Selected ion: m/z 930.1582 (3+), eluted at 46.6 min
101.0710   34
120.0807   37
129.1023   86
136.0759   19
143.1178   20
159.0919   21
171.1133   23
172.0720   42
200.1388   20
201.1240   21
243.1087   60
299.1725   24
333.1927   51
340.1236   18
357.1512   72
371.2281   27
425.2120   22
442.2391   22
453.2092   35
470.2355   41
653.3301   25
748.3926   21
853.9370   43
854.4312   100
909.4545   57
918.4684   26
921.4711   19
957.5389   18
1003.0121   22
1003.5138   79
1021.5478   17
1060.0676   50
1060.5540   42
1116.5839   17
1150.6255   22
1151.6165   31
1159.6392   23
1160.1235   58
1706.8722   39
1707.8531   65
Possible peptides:
#1 NGANISLLGIQPDGSSIEWN[Deamidated]KFIWK | 40%
#2 NGANISLLGIQ[Deamidated]PDGSSIEWNKFIWK | 35%
Observed mass: 2787.453 Da
Peak assignments (first sequence):
101.07: imm. Q
120.08: imm. F
129.10: y(1)-18
143.12: internal LG-28
159.09: imm. W
171.11: internal LG
172.07: b(2)
201.12: internal IS
243.11: b(3)
299.17: internal ANI
333.19: y(2)
340.12: b(4)-17
357.15: b(4)
453.21: b(5)-17
470.24: b(5)
653.33: b(7)-17
748.39: y(12)^2
854.43: y(14)^2
909.45: y(15)-18^2
918.47: y(15)^2
1003.51: y(17)^2
1060.07: y(18)^2
1116.58: y(19)^2
1151.62: y(8)
1160.12: y(20)^2
1707.85: y(14)

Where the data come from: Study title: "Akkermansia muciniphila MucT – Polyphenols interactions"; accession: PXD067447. The sample was prepared from Akkermansia muciniphila ATCC BAA-835. Experimental condition: strain: MucT (ATCC BAA-835); material: cells; medium: basal medium; treatment: vehicle control; time: 21 h. The proteins were cleaved with trypsin. Setup: Orbitrap Exploris 480, HCD.